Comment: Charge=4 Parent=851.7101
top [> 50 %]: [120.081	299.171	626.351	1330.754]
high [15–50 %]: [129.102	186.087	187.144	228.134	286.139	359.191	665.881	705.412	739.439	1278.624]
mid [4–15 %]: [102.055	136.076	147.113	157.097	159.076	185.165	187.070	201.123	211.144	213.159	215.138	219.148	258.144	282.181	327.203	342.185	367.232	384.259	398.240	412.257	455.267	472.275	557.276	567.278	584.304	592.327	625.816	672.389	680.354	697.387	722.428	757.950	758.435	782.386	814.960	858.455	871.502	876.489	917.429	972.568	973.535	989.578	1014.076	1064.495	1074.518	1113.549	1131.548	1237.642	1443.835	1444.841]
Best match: TLKESLGEDTGFVGEVLNAIPMLLHIPGLPDK
Estimated confidence: almost certain
Also possible: -
Formula: C154H251N37O47S
Calculated mass: 3402.8109 Da
Species: Mus musculus
Peak annotations:
m/z 102.055: immonium E
m/z 120.081: immonium F
m/z 129.102: y1-H2O
m/z 147.113: y1
m/z 157.097: internal VG
m/z 159.076: internal TG
m/z 185.165: internal VL-CO
m/z 186.087: internal NA
m/z 187.070: internal GE
m/z 187.144: a2
m/z 201.123: internal SL
m/z 211.144: internal IP
m/z 213.159: internal VL
m/z 215.138: b2
m/z 228.134: internal LN
m/z 258.144: internal KE
m/z 282.181: internal AIP
m/z 286.139: internal VGE
m/z 299.171: internal LNA
m/z 327.203: internal VLN
m/z 342.185: internal IPM
m/z 359.191: y3
m/z 398.240: internal VLNA
m/z 412.257: internal LNAI
m/z 455.267: internal IPML
m/z 472.275: b4
m/z 557.276: b11-H2O++
m/z 592.327: internal PMLLH
m/z 626.351: y6
m/z 665.881: y12++
m/z 672.389: b6
m/z 680.354: b13-H2O++
m/z 705.412: internal PMLLHI
m/z 722.428: y13++
m/z 739.439: y7
m/z 757.950: y14++
m/z 758.435: y21+++
m/z 782.386: b15++
m/z 814.960: y15++
m/z 858.455: b8
m/z 871.502: y16++
m/z 876.489: y8
m/z 972.568: y9-NH3
m/z 989.578: y9
m/z 1014.076: y19++
m/z 1074.518: b10
m/z 1113.549: b11-H2O
m/z 1131.548: b11
m/z 1278.624: b12
m/z 1330.754: y12
m/z 1443.835: y13
m/z 1444.841: y13 iso1

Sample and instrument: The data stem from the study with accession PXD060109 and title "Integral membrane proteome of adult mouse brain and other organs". The sample was obtained from Mus musculus. Proteins were digested with trypsin.